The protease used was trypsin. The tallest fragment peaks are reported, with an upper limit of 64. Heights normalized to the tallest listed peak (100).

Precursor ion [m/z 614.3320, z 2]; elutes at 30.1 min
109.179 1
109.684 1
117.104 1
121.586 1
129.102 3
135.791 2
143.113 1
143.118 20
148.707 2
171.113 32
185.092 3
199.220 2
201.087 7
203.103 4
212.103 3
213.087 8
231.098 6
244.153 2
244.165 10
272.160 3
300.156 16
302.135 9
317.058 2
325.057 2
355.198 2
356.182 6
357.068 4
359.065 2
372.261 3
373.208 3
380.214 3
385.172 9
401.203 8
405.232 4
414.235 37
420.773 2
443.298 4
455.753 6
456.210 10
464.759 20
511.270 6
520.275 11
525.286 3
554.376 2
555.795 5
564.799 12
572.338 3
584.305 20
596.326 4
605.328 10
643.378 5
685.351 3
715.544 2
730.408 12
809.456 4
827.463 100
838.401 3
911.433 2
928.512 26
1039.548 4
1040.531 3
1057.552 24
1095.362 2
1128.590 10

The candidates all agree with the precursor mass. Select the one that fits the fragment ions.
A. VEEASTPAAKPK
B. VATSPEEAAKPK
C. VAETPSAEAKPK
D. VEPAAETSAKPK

Option C, VAETPSAEAKPK.

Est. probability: 99%
Assignments: 827.463 (y8) | 414.235 (y8^2+) | 171.113 (b2) | 928.512 (y9) | 1057.552 (y10) | 584.305 (int PSAEAK) | 464.759 (y9^2+) | 143.118 (a2) | 300.156 (b3) | 730.408 (y7) | 564.799 (y11^2+) | 520.275 (y10-18^2+) | 1128.590 (y11) | 605.328 (p-18^2+) | 244.165 (y2) | 456.210 (int PSAEA) | 385.172 (int PSAE) | 302.135 (int AET) | 401.203 (b4) | 213.087 (int ET-18) | 201.087 (int AE) | 455.753 (y9-18^2+) | 231.098 (int ET) | 555.795 (y11-18^2+) | 643.378 (y6) | 203.103 (int ET-28) | 405.232 (y8-18^2+) | 443.298 (y4) | 809.456 (y8-18) | 1039.548 (y10-18) | 572.338 (y5) | 372.261 (y3) | 185.092 (int PS) | 129.102 (y1-18) | 838.401 (b9-18) | 373.208 (a4) | 1040.531 (y10-17) | 272.160 (a3)